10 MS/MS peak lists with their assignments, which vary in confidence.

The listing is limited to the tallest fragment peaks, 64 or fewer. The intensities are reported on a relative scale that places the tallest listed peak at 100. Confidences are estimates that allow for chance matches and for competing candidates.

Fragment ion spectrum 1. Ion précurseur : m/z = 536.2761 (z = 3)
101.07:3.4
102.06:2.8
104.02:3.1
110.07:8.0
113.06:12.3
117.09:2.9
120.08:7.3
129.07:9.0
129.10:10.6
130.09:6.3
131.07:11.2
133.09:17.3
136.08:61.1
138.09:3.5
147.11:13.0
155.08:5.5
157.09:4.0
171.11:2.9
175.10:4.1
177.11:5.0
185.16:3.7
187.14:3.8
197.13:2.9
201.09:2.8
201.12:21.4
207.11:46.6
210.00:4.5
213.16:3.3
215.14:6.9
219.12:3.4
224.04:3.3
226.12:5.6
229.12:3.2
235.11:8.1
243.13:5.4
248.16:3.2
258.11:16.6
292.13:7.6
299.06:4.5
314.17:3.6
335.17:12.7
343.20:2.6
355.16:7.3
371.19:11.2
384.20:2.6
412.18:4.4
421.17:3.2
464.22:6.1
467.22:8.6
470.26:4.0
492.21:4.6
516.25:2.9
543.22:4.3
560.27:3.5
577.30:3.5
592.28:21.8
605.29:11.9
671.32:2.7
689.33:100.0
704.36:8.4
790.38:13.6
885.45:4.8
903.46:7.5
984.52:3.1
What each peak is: 147.11 y1; 335.17 y3; 464.22 y4; 592.28 y6; 689.33 y7; 790.38 y8; 903.46 y9; 235.11 b2; 292.13 b3; 492.21 b5; 605.29 b6; 704.36 b7; 129.10 y1-H2O; 130.09 y1-NH3; 671.32 y7-H2O; 885.45 y9-H2O; 984.52 y10-H2O; 207.11 a2; 577.30 a6; 101.07 int. GA-CO; 129.07 int. GA; 155.08 int. PG; 185.16 int. LV-CO; 187.14 int. LT-CO; 197.13 int. LT-H2O; 201.09 int. AE; 213.16 int. LV; 215.14 int. LT; 226.12 int. PGA; 243.13 int. EL; 258.11 int. GAE; 314.17 int. AEL; 355.16 int. PGAE; 371.19 int. GAEL; 412.18 int. PGAEG; 421.17 int. YGAE; 543.22 int. PGAEGM; 102.06 imm. E; 136.08 imm. Y
Peptide: AYGAELVLTPGAEGMK
Confidence in the match: confident, 99%
Mods: none
Chemical formula: C71H115N17O23S
Backbone bonds with an ion: 11 of 15

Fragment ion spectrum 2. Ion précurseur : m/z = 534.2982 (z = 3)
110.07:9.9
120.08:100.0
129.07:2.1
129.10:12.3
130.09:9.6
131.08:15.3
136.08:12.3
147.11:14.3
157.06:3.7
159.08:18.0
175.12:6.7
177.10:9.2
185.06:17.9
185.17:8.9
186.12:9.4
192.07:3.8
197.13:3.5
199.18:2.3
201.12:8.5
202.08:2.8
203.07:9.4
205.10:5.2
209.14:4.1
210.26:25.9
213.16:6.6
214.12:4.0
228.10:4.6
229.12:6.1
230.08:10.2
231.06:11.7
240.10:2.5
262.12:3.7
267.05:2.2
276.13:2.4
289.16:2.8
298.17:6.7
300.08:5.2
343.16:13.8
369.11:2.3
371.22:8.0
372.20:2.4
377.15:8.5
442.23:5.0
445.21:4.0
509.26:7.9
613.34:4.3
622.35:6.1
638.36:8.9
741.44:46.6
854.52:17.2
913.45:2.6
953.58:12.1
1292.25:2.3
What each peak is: 147.11 y1; 741.44 y7; 371.22 y7++; 854.52 y8; 953.58 y9; 159.08 b2; 129.10 y1-H2O; 130.09 y1-NH3; 131.08 a2; 177.10 int. GF-CO; 185.17 int. IV-CO; 201.12 int. DI-CO; 202.08 int. ND-CO; 205.10 int. GF; 213.16 int. IV; 229.12 int. DI; 230.08 int. ND; 262.12 int. FN; 343.16 int. NDI; 377.15 int. FND; 442.23 int. NDIV; 120.08 imm. F
Peptide: TGFNDIVLPNRGGLK
Confidence in the match: fairly confident, 90%
Mods: none
Chemical formula: C71H117N21O21
Backbone bonds with an ion: 5 of 14

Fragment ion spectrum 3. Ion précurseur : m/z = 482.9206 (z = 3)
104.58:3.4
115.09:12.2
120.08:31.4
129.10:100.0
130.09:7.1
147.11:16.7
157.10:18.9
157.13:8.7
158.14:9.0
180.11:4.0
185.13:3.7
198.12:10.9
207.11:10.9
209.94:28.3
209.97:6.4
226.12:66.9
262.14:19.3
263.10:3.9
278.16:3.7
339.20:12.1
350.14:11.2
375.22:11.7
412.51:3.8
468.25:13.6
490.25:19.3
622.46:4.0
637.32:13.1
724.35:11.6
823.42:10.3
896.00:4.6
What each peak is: 147.11 y1; 262.14 y2; 375.22 y3; 490.25 y4; 637.32 y5; 724.35 y6; 823.42 y7; 157.10 b2; 130.09 y1-NH3; 129.10 a2; 198.12 int. PQ-CO; 226.12 int. PQ; 263.10 int. FD; 339.20 int. PQI; 350.14 int. SFD; 468.25 int. PQIE; 120.08 imm. F
Peptide: GVPQIEVSFDIDK
Confidence in the match: confident, 99%
Mods: none
Chemical formula: C65H103N15O22
Backbone bonds with an ion: 8 of 12

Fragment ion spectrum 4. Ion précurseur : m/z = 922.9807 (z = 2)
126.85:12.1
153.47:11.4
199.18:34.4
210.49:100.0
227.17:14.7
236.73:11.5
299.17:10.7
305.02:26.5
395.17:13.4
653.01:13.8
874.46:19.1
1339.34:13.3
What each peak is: 874.46 y8; 227.17 b2; 199.18 a2; 299.17 int. LAN
Peptide: LLANMTNNVAEAVELSR
Confidence in the match: tentative, 60%

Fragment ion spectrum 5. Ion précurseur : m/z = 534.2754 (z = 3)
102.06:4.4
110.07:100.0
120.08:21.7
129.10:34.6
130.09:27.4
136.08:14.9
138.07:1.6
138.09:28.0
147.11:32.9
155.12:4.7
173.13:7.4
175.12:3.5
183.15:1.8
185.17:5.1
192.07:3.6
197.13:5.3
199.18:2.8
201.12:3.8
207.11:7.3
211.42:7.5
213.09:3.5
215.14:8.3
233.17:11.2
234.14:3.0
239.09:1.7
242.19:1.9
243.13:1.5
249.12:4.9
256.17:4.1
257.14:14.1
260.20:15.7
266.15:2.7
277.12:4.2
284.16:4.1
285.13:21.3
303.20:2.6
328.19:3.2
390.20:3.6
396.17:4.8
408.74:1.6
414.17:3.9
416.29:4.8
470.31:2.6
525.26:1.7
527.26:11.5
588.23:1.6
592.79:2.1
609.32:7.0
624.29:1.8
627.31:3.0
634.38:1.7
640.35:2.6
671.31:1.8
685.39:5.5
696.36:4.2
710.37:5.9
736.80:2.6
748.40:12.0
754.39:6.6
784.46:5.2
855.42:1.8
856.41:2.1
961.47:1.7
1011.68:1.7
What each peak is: 147.11 y1; 260.20 y2; 609.32 y5; 710.37 y6; 961.47 y8; 285.13 b2; 414.17 b3; 527.26 b4; 640.35 b5; 754.39 b6; 525.26 b9++; 671.31 b11++; 129.10 y1-H2O; 130.09 y1-NH3; 242.19 y2-H2O; 396.17 b3-H2O; 257.14 a2; 215.14 int. EL-CO; 243.13 int. EL; 249.12 int. FE-CO; 277.12 int. FE; 390.20 int. FEL; 102.06 imm. E; 110.07 imm. H; 120.08 imm. F; 136.08 imm. Y
Peptide: HFELINHTGYELK
Confidence in the match: confident, 99%
Mods: none
Chemical formula: C74H109N19O21
Backbone bonds with an ion: 10 of 12

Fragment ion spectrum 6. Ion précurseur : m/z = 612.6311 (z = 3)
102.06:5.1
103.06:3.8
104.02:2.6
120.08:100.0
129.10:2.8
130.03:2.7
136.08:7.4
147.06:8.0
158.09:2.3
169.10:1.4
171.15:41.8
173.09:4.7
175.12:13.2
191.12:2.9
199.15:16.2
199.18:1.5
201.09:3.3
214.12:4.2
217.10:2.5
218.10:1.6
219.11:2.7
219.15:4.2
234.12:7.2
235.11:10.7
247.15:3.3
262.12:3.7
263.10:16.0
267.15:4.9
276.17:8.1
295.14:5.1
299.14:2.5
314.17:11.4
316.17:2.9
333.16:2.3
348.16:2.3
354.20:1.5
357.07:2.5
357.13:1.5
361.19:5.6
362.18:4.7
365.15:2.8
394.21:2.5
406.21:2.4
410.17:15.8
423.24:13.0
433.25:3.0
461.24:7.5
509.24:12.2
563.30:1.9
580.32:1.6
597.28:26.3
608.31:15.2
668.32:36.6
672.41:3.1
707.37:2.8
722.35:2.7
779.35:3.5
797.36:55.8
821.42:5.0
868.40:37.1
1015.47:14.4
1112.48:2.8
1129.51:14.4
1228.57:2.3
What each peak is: 175.12 y1; 276.17 y2; 423.24 y3; 597.28 y4; 299.14 y4++; 668.32 y5; 797.36 y6; 868.40 y7; 1015.47 y8; 1129.51 y9; 1228.57 y10; 199.15 b2; 314.17 b3; 461.24 b4; 608.31 b5; 707.37 b6; 821.42 b7; 158.09 y1-NH3; 406.21 y3-NH3; 779.35 y6-H2O; 1112.48 y9-NH3; 171.15 a2; 433.25 a4; 173.09 int. AE-CO; 191.12 int. FA-CO; 201.09 int. AE; 214.12 int. VN; 219.11 int. FA; 219.15 int. FV-CO; 234.12 int. NF-CO; 235.11 int. DF-CO; 247.15 int. FV; 262.12 int. NF; 263.10 int. DF; 267.15 int. FF-CO; 295.14 int. FF; 333.16 int. NFA; 348.16 int. FAE; 361.19 int. FVN; 394.21 int. FFV; 410.17 int. DFF; 509.24 int. VDFF; 102.06 imm. E; 120.08 imm. F
Peptide: VVDFFVNFAEAC[+71.0371]FTR
Confidence in the match: fairly confident, 90%

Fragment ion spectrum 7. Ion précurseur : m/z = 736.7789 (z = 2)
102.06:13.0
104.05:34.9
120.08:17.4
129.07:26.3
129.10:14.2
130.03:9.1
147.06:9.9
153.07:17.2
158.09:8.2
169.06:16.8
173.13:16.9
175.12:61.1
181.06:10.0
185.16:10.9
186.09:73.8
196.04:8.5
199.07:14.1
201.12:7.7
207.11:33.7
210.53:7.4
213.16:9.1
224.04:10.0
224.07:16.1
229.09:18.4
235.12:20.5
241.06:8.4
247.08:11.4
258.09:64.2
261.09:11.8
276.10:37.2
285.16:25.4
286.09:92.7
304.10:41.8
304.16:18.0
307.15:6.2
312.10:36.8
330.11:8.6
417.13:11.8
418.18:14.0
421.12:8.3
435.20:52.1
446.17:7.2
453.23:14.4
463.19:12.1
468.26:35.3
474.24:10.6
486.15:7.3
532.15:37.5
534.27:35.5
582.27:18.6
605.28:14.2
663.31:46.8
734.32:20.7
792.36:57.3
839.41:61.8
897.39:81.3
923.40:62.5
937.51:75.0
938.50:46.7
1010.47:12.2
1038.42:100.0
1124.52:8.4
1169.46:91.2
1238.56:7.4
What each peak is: 175.12 y1; 304.16 y2; 435.20 y3; 534.27 y4; 663.31 y5; 792.36 y6; 923.40 y7; 1038.42 y8; 1169.46 y9; 304.10 b2; 158.09 y1-NH3; 418.18 y3-NH3; 286.09 b2-H2O; 417.13 b3-H2O; 532.15 b4-H2O; 102.06 a1; 276.10 a2; 247.08 int. MD; 261.09 int. ME; 421.12 int. C[+71.0371]MD; 104.05 imm. M
Peptide: EC[+71.0371]MDMEEVMER
Confidence in the match: fairly confident, 90%

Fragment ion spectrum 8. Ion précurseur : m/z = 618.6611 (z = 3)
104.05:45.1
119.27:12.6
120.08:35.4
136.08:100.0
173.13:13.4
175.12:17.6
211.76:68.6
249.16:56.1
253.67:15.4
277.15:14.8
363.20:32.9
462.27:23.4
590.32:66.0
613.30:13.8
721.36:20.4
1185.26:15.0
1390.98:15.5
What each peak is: 175.12 y1; 363.20 y3; 462.27 y4; 590.32 y5; 721.36 y6; 277.15 b2; 249.16 a2; 104.05 imm. M; 136.08 imm. Y
Peptide: YITVTELAELMQVSTR
Confidence in the match: fairly confident, 90%
Mods: none
Chemical formula: C81H136N20O27S
Backbone bonds with an ion: 6 of 15

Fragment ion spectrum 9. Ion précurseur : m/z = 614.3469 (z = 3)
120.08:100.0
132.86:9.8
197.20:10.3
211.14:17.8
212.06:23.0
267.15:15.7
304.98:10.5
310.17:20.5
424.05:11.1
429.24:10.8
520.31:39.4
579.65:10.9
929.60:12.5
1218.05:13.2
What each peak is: 310.17 y2; 520.31 y4; 267.15 a2; 211.14 int. IP; 120.08 imm. F
Peptide: FFLEPATIAFAIPLYK
Confidence in the match: tentative, 60%

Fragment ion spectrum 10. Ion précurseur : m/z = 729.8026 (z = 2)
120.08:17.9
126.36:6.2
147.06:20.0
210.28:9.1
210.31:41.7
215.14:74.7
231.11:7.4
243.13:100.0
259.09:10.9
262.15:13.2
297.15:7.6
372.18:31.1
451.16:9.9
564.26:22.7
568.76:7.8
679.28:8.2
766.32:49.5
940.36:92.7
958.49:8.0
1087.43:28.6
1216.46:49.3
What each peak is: 262.15 y2; 564.26 y4; 679.28 y5; 766.32 y6; 940.36 y7; 1087.43 y8; 1216.46 y9; 243.13 b2; 372.18 b3; 215.14 a2; 259.09 int. EE; 120.08 imm. F
Peptide: IEEFC[+71.0371]SDC[+71.0371]QSR
Confidence in the match: fairly confident, 90%

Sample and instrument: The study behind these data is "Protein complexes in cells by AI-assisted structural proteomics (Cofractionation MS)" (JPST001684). In terms of species, the sample is from Bacillus subtilis subsp. subtilis str. 168. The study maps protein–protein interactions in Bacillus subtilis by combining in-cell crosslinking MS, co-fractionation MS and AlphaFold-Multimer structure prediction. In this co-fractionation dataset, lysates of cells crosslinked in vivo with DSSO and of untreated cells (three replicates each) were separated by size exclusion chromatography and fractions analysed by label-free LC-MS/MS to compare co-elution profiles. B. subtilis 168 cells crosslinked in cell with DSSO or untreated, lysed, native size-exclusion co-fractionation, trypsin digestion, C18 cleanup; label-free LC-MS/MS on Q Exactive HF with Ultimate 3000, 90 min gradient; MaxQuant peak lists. The protease here was trypsin.